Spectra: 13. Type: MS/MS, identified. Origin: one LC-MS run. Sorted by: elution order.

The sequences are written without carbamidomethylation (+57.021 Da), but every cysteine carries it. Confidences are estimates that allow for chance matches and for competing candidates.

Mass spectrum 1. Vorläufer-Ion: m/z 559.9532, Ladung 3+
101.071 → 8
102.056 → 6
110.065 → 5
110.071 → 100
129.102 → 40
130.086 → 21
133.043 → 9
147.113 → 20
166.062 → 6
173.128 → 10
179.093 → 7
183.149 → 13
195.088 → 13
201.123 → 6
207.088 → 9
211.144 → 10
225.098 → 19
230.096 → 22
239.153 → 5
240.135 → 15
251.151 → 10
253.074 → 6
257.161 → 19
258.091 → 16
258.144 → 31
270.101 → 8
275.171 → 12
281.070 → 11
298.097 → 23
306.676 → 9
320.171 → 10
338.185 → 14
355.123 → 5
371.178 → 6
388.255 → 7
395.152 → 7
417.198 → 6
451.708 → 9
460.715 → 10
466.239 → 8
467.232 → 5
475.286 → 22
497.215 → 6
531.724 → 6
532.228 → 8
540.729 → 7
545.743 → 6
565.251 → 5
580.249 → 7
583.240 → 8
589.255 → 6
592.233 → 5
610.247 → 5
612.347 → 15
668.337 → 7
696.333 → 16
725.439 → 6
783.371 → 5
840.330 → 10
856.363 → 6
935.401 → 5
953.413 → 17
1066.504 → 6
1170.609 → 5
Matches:
* LPCHGGTTELHSIQK (99%)
Explained intensity: 70%
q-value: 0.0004
Fragment assignments: imm(H) = 110.071, y1-H2O = 129.102, y2-NH3 = 258.144, internal CH = 298.097, y4 = 475.286, internal PC-CO = 230.096, y1-NH3 = 130.086, y1 = 147.113, y2-H2O = 257.161, internal HS = 225.098, b9 = 953.413, internal PC = 258.091, y5 = 612.347, a2 = 183.149, internal HG = 195.088, y2 = 275.171, internal SI-CO = 173.128, b2 = 211.144, internal LH = 251.151, internal HS-H2O = 207.088, y5++ = 306.676, imm(C(cam)) = 133.043, internal HSIQ = 466.239, imm(Q) = 101.071, internal CH-CO = 270.101, y3 = 388.255, internal PCH = 395.152, b10 = 1066.504, internal SI = 201.123, imm(E) = 102.056, b3 = 371.178, b5 = 565.251, b9-H2O = 935.401, y11 = 1170.609

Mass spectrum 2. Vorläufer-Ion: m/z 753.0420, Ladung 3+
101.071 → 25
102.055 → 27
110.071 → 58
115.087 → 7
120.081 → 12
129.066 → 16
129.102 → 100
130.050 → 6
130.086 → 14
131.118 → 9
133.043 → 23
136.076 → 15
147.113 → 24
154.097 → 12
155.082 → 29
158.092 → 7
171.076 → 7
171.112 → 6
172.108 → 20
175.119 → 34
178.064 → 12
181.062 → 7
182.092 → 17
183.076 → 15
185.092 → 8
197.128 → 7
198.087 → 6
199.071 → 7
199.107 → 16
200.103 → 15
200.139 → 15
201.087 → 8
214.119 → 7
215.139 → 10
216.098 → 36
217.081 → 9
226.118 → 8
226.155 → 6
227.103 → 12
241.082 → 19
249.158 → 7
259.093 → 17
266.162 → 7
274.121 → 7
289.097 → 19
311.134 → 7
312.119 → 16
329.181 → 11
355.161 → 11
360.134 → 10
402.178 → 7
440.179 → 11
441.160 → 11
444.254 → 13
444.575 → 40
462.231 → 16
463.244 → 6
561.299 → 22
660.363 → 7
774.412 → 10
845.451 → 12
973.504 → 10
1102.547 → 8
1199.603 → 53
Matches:
* QAEELCQAKPEQANVVSAER (99%)
Explained intensity: 38%
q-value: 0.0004
Fragment assignments: y11 = 1199.603, y1 = 175.119, imm(E) = 102.055, a1 = 101.071, imm(C(cam)) = 133.043, y5 = 561.299, a2 = 172.108, b2-H2O = 182.092, y4 = 462.231, b3-NH3 = 312.119, b2 = 200.103, b2-NH3 = 183.076, y8 = 845.451, b4-H2O = 440.179, internal PEQ = 355.161, b4-NH3 = 441.160, y9 = 973.504, y7 = 774.412, internal CQA = 360.134, y10 = 1102.547, y1-NH3 = 158.092, b3-H2O = 311.134, y6 = 660.363, internal LCQ = 402.178

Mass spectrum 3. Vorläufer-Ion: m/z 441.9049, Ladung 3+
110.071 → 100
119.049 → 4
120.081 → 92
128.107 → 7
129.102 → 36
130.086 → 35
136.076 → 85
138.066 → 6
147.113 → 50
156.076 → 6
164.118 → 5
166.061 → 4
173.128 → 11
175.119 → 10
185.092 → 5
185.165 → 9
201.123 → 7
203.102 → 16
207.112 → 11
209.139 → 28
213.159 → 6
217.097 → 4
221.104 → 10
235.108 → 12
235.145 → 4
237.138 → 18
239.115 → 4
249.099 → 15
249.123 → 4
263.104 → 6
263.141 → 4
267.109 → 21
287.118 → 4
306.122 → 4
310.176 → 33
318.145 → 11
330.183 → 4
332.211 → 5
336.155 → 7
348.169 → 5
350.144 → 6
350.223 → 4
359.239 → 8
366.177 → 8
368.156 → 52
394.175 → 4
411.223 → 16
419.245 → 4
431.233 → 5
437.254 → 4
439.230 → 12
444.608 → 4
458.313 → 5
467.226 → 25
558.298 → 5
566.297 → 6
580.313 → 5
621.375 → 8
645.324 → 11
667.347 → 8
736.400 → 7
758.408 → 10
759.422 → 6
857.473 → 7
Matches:
* VTEHVLSFTYK (99%)
Explained intensity: 77%
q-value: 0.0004
Fragment assignments: imm(H) = 110.071, imm(F) = 120.081, imm(Y) = 136.076, internal TEH = 368.156, y1 = 147.113, y1-H2O = 129.102, y1-NH3 = 130.086, y2 = 310.176, b4 = 467.226, internal EH = 267.109, y3 = 411.223, internal EH-H2O = 249.099, internal SF = 235.108, a4 = 439.230, y5 = 645.324, internal SF-CO = 207.112, internal SFT-H2O = 318.145, a2 = 173.128, y6 = 758.408, internal VL-CO = 185.165, internal EHV = 366.177, y7 = 857.473, b2 = 201.123, internal SFT = 336.155, internal TEH-H2O = 350.144, internal VL = 213.159, b5 = 566.297, internal EHV-H2O = 348.169, y4 = 558.298, internal HVLS = 437.254, internal SF-H2O = 217.097, internal EH-CO = 239.115, internal FT = 249.123

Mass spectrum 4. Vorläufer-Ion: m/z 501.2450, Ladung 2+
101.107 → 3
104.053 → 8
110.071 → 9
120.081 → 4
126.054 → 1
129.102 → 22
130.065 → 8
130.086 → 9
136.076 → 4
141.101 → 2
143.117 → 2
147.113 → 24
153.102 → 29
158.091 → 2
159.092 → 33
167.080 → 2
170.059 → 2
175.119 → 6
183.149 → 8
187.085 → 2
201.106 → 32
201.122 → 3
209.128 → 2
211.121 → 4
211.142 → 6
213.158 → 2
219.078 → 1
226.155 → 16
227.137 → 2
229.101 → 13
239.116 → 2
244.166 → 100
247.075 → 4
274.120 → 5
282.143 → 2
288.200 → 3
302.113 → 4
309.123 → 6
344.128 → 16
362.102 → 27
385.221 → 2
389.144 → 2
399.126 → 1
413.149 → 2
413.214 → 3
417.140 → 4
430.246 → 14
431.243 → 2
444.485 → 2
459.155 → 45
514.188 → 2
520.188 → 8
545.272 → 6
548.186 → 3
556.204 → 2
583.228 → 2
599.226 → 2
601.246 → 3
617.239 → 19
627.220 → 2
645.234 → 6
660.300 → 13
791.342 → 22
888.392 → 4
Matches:
* IPMDDWPK (99%)
Explained intensity: 75%
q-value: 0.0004
Fragment assignments: y2 = 244.166, internal PMDD = 459.155, imm(W) = 159.092, internal PM-CO = 201.106, internal MDD = 362.102, y1 = 147.113, y1-H2O = 129.102, y6 = 791.342, y2-H2O = 226.155, internal PMD = 344.128, y3 = 430.246, internal PM = 229.101, y5 = 660.300, y1-NH3 = 130.086, a2 = 183.149, imm(M) = 104.053, internal PMDDW = 645.234, y4 = 545.272, b2 = 211.142, internal DW-CO = 274.120, y7 = 888.392, internal DDW = 417.140, internal MD = 247.075, internal DW = 302.113, imm(K) = 101.107, y3-NH3 = 413.214, y2-NH3 = 227.137, internal MD-CO = 219.078

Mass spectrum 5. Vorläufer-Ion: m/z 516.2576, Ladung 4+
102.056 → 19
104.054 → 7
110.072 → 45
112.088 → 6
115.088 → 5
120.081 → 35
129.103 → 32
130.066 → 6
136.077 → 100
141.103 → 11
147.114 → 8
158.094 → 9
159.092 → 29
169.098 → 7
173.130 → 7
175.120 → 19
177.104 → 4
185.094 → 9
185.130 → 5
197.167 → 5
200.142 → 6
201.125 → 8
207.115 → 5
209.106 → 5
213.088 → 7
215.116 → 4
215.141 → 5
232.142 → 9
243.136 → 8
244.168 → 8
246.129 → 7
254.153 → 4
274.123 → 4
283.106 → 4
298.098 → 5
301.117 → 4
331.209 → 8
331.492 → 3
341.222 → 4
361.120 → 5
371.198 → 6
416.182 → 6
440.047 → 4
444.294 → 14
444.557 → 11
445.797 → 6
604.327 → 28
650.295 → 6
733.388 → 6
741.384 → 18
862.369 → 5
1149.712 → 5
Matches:
* TKLEEAYEGNWHCIVGR (90%)
Explained intensity: 59%
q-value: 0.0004
Fragment assignments: imm(Y) = 136.077, imm(H) = 110.072, imm(W) = 159.092, y5 = 604.327, y1 = 175.120, imm(E) = 102.056, y6 = 741.384, y4 = 444.294, y1-NH3 = 158.094, y2 = 232.142, internal LE = 243.136, y3 = 331.209, internal CI-CO = 246.129, y6++ = 371.198, imm(R-NH3) = 112.088, internal LE-CO = 215.141, internal HC = 298.098, internal CI = 274.123, internal EGN = 301.117, internal EGN-H2O = 283.106, y2-NH3 = 215.116

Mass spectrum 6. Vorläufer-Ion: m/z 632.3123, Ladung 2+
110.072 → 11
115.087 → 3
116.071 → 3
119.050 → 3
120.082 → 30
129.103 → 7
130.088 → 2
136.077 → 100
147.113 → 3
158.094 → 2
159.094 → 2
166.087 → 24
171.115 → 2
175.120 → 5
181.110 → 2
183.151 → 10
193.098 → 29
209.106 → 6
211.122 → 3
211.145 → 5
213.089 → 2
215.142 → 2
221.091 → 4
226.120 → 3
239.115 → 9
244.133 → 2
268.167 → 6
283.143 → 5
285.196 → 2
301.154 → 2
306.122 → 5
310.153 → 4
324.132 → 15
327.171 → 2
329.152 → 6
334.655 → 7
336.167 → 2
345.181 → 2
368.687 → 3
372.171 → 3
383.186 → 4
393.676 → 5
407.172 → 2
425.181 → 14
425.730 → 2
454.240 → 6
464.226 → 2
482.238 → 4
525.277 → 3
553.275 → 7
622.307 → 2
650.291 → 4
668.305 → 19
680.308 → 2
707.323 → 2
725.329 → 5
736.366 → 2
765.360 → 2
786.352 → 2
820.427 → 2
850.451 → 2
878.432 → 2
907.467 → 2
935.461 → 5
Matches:
* DKTHADPLGYF (99%)
Explained intensity: 73%
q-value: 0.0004
Fragment assignments: imm(Y) = 136.077, imm(F) = 120.082, y1 = 166.087, b6 = 668.305, internal HAD = 324.132, internal THAD = 425.181, imm(H) = 110.072, internal PL-CO = 183.151, internal TH = 239.115, b5 = 553.275, b6++ = 334.655, y2 = 329.152, internal HA = 209.106, internal PLG = 268.167, internal PL = 211.145, b9 = 935.461, b6-H2O = 650.291, b7++ = 383.186, internal THA = 310.153, b4 = 482.238, b2-H2O = 226.120, internal TH-CO = 211.122, b3 = 345.181, b3-H2O = 327.171, internal DP = 213.089, a9 = 907.467, b2 = 244.133, b7 = 765.360, internal HA-CO = 181.110, b4-H2O = 464.226, internal LG = 171.115, a8 = 850.451, b8 = 878.432

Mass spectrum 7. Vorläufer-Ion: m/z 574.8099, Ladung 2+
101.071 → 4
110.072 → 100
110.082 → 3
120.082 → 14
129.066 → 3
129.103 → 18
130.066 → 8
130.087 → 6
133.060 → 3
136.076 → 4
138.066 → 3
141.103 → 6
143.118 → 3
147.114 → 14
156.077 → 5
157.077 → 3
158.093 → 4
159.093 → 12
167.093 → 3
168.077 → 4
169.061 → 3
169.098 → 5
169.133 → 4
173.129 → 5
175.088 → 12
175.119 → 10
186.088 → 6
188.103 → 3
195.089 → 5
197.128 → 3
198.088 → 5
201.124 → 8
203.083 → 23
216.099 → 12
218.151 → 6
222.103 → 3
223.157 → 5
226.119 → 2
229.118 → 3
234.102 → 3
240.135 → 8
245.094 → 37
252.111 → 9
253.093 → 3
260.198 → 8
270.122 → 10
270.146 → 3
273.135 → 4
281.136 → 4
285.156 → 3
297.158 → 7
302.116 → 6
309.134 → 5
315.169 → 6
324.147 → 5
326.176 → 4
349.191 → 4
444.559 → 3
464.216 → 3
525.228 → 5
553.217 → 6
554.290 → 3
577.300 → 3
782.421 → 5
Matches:
* QGVSSILDMAK (90%)
Explained intensity: 18%
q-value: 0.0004
Fragment assignments: y1-H2O = 129.103, y1 = 147.114, y2-NH3 = 201.124, y1-NH3 = 130.087, y2 = 218.151, b2 = 186.088, a2 = 158.093, b2-H2O = 168.077, y3 = 349.191, a1 = 101.071, y5 = 577.300, y4 = 464.216, b3 = 285.156, b2-NH3 = 169.061, b6-H2O = 554.290

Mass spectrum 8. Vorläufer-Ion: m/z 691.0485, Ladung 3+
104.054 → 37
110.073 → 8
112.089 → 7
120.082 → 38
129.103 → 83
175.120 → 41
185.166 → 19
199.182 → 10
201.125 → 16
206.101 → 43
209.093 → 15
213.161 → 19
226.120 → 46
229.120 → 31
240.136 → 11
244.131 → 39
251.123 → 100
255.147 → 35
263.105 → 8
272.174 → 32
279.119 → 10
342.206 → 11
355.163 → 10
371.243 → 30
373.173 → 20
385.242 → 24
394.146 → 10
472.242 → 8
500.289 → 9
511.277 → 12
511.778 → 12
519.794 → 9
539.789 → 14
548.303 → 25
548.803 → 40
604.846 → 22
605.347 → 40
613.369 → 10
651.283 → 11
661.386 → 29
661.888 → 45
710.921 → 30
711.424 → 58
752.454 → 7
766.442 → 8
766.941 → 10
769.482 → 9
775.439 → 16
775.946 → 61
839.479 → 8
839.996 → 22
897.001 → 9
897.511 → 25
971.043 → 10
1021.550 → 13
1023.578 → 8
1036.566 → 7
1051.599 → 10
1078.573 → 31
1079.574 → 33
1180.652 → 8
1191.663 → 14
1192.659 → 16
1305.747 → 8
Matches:
* MFDKEVILGPGDRLEVPR (99%)
Explained intensity: 65%
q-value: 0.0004
Fragment assignments: a2 = 251.123, y12++ isotope = 661.888, y1 = 175.120, internal DK = 244.131, imm(F) = 120.082, imm(M) = 104.054, y2-NH3 = 255.147, y10-NH3 isotope = 1079.574, y2 = 272.174, internal EV = 229.120, y10-NH3 = 1078.573, y3 = 371.243, y13++ = 710.921, y12++ = 661.386, y10++ = 548.303, y6++ = 385.242, y11++ = 604.846, internal DKE = 373.173, internal VI = 213.161, internal VI-CO = 185.166, internal EV-CO = 201.125, y11-NH3 isotope = 1192.659, y14++ = 775.439, y11-NH3 = 1191.663, y10-NH3++ = 539.789, y9-NH3 = 1021.550, y9-NH3++ isotope = 511.778, y9-NH3++ = 511.277, internal EVI = 342.206, b5 = 651.283, b2 = 279.119, y14-NH3++ = 766.941, y5 = 613.369, internal DKE-H2O = 355.163, b3 = 394.146, y6 = 769.482, y16++ = 897.001, y4 = 500.289, y9++ = 519.794, internal FD = 263.105, y15++ = 839.479, internal DKEV = 472.242, y14-H2O++ = 766.442, y6-NH3 = 752.454, imm(R-NH3) = 112.089

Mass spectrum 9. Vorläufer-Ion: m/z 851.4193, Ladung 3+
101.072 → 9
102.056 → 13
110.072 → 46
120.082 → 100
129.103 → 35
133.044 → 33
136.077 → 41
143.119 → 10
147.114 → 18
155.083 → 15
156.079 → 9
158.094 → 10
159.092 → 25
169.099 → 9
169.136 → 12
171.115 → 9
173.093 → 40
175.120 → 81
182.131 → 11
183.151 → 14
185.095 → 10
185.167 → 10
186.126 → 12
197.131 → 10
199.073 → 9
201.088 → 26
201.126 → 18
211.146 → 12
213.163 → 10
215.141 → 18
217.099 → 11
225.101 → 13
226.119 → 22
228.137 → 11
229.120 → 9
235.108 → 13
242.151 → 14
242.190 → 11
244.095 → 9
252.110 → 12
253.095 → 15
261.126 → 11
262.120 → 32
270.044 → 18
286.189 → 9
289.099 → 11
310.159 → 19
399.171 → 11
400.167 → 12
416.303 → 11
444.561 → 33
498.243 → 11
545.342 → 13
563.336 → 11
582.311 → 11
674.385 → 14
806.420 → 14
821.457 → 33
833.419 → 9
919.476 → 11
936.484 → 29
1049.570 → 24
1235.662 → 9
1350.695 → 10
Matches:
* EAFNVFDHNQDSVIDFEEIKR (99%)
Explained intensity: 40%
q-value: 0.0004
Fragment assignments: imm(F) = 120.082, y1 = 175.120, imm(H) = 110.072, a2 = 173.093, y6 = 821.457, y7 = 936.484, b2 = 201.088, y8 = 1049.570, y5 = 674.385, y4 = 545.342, a1 = 102.056, y3 = 416.303, y11 = 1350.695, y1-NH3 = 158.094, y10 = 1235.662, imm(Q) = 101.072, y2-NH3 = 286.189

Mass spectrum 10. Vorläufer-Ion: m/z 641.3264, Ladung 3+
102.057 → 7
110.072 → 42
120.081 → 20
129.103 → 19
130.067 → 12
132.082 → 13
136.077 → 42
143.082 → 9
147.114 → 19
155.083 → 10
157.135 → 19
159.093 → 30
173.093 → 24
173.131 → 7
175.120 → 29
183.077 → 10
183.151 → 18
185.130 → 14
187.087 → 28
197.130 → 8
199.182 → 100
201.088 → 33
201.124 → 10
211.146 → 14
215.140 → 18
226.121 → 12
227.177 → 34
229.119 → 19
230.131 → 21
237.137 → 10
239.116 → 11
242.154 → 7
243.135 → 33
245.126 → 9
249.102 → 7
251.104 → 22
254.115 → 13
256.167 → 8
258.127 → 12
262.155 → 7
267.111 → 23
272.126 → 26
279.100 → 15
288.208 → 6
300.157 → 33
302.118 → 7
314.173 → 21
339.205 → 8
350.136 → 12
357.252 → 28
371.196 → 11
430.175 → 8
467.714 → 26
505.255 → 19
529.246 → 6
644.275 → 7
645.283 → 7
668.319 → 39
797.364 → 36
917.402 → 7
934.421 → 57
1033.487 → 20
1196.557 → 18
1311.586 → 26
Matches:
* ILEAALDYVHEYGWSR (99%)
Explained intensity: 77%
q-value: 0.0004
Fragment assignments: a2 = 199.182, y7 = 934.421, imm(H) = 110.072, imm(Y) = 136.077, y5 = 668.319, y6 = 797.364, b2 = 227.177, internal LE = 243.135, internal EA = 201.088, internal ALD = 300.157, imm(W) = 159.093, y1 = 175.120, y7++ = 467.714, internal EAA = 272.126, y10 = 1311.586, internal EA-CO = 173.093, internal HE = 267.111, internal DY-CO = 251.104, internal LEA = 314.173, y8 = 1033.487, y4 = 505.255, internal LD = 229.119, internal AL-CO = 157.135, internal LE-CO = 215.140, y9 = 1196.557, internal DY = 279.100, internal AL = 185.130, internal EAA-H2O = 254.115, internal EYG = 350.136, internal HE-CO = 239.116, internal AALD = 371.196, internal EA-H2O = 183.077, internal VH = 237.137, internal LD-CO = 201.124, internal AA = 143.082, y2-NH3 = 245.126, internal HEY = 430.175, internal AAL = 256.167, internal HE-H2O = 249.102, y7-NH3 = 917.402, imm(E) = 102.057, y2 = 262.155, internal YVHE = 529.246

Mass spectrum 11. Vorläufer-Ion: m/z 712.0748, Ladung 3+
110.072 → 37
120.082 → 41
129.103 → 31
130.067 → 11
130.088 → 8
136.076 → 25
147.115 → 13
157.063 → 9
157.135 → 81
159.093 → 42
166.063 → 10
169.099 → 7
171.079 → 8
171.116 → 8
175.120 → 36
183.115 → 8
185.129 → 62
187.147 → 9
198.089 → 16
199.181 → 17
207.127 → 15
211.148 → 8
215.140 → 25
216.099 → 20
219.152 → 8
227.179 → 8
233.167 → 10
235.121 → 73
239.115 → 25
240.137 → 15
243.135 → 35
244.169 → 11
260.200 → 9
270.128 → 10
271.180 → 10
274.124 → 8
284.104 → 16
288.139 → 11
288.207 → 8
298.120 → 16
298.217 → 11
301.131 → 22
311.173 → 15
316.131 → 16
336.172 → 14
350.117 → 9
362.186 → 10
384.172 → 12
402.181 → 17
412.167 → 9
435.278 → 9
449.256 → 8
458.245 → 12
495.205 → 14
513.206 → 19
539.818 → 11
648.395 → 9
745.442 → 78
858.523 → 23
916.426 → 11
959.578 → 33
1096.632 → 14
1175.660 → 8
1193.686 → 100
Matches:
* ALIEWNTIPHTLPAAAFIR (99%)
Explained intensity: 78%
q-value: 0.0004
Fragment assignments: y11 = 1193.686, a2 = 157.135, y7 = 745.442, internal PH = 235.121, b2 = 185.129, imm(W) = 159.093, imm(F) = 120.082, imm(H) = 110.072, y1 = 175.120, internal IE = 243.135, y9 = 959.578, internal HT = 239.115, internal TI = 215.140, y8 = 858.523, internal WN = 301.131, internal NT = 216.099, internal WNT = 402.181, internal LI-CO = 199.181, internal EW-H2O = 298.120, internal NT-H2O = 198.089, internal EW = 316.131, internal PAAA = 311.173, internal PAA = 240.137, internal PH-CO = 207.127, y10 = 1096.632, internal PHT = 336.172, internal WNT-H2O = 384.172, internal PAAAF = 458.245, y10-H2O++ = 539.818, b3 = 298.217, y2-NH3 = 271.180, y6 = 648.395, y3 = 435.278, internal TI-CO = 187.147, internal LI = 227.179, internal IP = 211.148, internal TIPH = 449.256, y2 = 288.207, y11-H2O = 1175.660, internal PA = 169.099

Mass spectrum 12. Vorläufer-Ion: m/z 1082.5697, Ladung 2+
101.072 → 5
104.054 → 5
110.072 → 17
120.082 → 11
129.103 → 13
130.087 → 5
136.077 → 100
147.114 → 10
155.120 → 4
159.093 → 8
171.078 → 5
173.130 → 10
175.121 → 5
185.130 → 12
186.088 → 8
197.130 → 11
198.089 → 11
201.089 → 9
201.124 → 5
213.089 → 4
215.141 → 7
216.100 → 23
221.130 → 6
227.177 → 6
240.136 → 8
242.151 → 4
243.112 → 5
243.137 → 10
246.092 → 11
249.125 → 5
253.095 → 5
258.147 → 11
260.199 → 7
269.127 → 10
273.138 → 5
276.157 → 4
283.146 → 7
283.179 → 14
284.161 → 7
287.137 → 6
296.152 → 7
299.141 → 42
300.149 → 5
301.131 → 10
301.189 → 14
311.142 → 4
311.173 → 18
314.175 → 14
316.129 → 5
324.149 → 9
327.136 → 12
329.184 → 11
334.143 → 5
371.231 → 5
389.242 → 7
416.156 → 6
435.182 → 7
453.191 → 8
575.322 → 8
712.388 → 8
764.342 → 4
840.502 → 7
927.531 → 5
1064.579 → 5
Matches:
* AGSILAELATGSAFYHWELK (90%)
Explained intensity: 68%
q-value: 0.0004
Fragment assignments: imm(Y) = 136.077, b3 = 216.100, b4-H2O = 311.173, imm(H) = 110.072, internal LAE = 314.175, a4 = 301.189, y1-H2O = 129.103, internal LA = 185.130, b3-H2O = 198.089, imm(F) = 120.082, b4 = 329.184, internal GSI = 258.147, internal YH = 301.131, internal SI-CO = 173.130, y1 = 147.114, internal EL = 243.137, internal AE = 201.089, internal HW = 324.149, y5 = 712.388, internal HWE = 453.191, imm(W) = 159.093, y4 = 575.322, internal GSI-H2O = 240.136, y3 = 389.242, internal FY-CO = 283.146, y2 = 260.199, internal EL-CO = 215.141, internal HW-CO = 296.152, internal HWE-H2O = 435.182, internal IL = 227.177, a2 = 101.072, y1-NH3 = 130.087, internal SI = 201.124, internal YH-CO = 273.138, internal WE = 316.129, b10 = 927.531, y3-H2O = 371.231, internal FY = 311.142

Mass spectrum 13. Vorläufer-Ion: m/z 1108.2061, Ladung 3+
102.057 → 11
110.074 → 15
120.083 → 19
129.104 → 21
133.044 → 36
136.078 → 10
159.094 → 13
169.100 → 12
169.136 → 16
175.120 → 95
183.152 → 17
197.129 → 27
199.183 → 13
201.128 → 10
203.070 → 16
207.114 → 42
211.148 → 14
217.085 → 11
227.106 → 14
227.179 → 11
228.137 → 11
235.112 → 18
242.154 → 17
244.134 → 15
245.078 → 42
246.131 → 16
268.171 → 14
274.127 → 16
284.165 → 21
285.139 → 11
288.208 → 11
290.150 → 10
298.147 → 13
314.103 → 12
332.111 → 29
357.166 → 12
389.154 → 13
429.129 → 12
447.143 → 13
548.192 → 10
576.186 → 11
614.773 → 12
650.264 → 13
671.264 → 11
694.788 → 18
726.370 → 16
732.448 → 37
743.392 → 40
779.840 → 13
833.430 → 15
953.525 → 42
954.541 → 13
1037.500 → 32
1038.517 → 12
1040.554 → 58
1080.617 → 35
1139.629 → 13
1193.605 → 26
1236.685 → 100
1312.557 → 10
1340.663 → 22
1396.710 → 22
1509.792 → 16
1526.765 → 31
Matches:
* SFFDKWNEEELDCLLCPVSPLPAVWDR (90%)
Explained intensity: 42%
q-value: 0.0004
Fragment assignments: y11 = 1236.685, y1 = 175.120, y9 = 1040.554, a2 = 207.114, y8 = 953.525, y6 = 743.392, imm(C(cam)) = 133.044, y12 = 1396.710, imm(F) = 120.083, b2 = 235.112, y6-NH3 = 726.370, y13 = 1509.792, imm(W) = 159.094, internal LDC = 389.154, y10 = 1139.629, imm(E) = 102.057, b10 = 1312.557, y2 = 290.150

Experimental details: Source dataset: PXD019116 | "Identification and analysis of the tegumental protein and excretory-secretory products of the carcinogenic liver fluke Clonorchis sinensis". Species listed for the study: Rattus norvegicus and Clonorchis sinensis. Proteome characterisation of adult Clonorchis sinensis liver flukes, a carcinogenic parasite, to find excretory-secretory products, tegument proteins and outer surface proteins. Three fractions were each analysed once: 6-h culture supernatant, sequentially extracted tegument, and surface-biotinylated proteins purified by streptavidin. Conditions of this sample: time: adult stage. Digested with trypsin. Spectra from LTQ Orbitrap Elite.